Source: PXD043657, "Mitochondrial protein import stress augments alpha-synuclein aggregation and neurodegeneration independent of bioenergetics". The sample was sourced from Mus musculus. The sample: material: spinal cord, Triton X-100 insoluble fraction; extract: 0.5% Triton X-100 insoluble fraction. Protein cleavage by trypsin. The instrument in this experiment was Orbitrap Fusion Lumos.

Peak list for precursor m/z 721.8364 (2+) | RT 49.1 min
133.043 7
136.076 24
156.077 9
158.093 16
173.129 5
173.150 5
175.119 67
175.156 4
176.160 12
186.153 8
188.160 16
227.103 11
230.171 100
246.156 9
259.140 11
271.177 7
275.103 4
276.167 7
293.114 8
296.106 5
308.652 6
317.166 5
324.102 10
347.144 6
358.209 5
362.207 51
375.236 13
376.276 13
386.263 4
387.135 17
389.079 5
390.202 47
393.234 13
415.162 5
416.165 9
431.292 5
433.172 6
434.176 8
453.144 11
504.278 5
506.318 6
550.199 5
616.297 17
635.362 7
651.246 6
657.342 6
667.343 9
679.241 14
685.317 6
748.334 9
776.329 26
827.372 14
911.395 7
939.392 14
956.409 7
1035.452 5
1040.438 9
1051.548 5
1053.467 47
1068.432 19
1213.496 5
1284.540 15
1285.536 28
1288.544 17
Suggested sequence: [+229.1629]-C[+57.0215]PEC[+57.0215]YEVTR [0.99]
PTMs: a TMT 6/10/11-plex tag on the N-terminus, carbamidomethylation on C1 and carbamidomethylation on C4
Chemical formula: C57[13C]4H96N15[15N]O20S2
Precursor mass error: +3.4 ppm
Explained intensity: 70%
Backbone bonds with an ion: 8 of 8
Protein: Disks large homolog 3 (Dlg3, P70175)
Position in protein: 10-18
Organism: Mus musculus
Neutral mass: 1441.658 Da
Residues whose order the peaks leave open: none
Peak assignments:
133.043,imm. C(cam)
136.076,imm. Y
158.093,y1-NH3+
175.119,y1+
227.103,int PE
230.171,tag ion
259.140,y2-NH3+
275.103,int YE-H2O
276.167,y2+
293.114,int YE
296.106,int C[+57.0215]Y-CO
324.102,int C[+57.0215]Y
358.209,y3-NH3+
362.207,a1+
375.236,y3+
387.135,int PEC[+57.0215]
390.202,b1+
453.144,int EC[+57.0215]Y
504.278,y4+
550.199,int PEC[+57.0215]Y
616.297,b3+
667.343,y5+
679.241,int PEC[+57.0215]YE
748.334,a4+
776.329,b4+
827.372,y6+
911.395,a5+
939.392,b5+
956.409,y7+
1035.452,y8-H2O+
1040.438,a6+
1053.467,y8+
1068.432,b6+